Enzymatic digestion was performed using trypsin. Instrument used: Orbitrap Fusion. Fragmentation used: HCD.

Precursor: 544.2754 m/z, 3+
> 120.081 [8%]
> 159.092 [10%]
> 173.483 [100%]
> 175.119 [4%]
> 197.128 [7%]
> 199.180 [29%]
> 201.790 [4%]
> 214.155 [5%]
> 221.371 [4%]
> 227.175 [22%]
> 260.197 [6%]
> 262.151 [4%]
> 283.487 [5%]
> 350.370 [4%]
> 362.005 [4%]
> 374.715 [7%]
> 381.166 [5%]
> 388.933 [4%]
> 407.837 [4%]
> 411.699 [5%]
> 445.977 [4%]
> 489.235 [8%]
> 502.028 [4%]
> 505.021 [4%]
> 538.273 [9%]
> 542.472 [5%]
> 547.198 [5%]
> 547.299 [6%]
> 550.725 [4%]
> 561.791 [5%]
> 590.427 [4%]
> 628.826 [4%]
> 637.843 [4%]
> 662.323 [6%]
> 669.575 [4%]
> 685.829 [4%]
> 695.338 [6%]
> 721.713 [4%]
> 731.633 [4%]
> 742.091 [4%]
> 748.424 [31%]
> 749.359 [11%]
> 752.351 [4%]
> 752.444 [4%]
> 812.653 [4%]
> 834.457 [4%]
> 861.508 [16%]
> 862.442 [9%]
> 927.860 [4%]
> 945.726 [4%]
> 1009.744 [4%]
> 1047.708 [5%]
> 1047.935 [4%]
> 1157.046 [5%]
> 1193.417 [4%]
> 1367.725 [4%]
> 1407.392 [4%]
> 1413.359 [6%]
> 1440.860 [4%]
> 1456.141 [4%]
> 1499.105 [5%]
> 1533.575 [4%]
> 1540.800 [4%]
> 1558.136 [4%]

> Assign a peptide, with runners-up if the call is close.
- QLFGHWLSDWVSR (firm, 99%)

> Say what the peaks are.
120.08: Imm-F | 159.09: Imm-W | 175.12: y1 | 214.16: a2 | 262.15: y2 | 538.27: parent-H2O+++ | 547.30: y4 | 662.32: y5 | 695.34: y11++ | 749.36: y6 | 752.35: b6-NH3 | 862.44: y7

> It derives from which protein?
Uncharacterized protein (CHLRE_08g358549v5, A0A2K3DG74), residues 21 to 33.

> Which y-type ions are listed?
y1, y2, y4, y5, y6, y7 and y11.

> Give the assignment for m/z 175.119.
At m/z 175.119 the ion is y1, which denotes the last residue (R), charge 1+.

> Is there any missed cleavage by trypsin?
None were missed.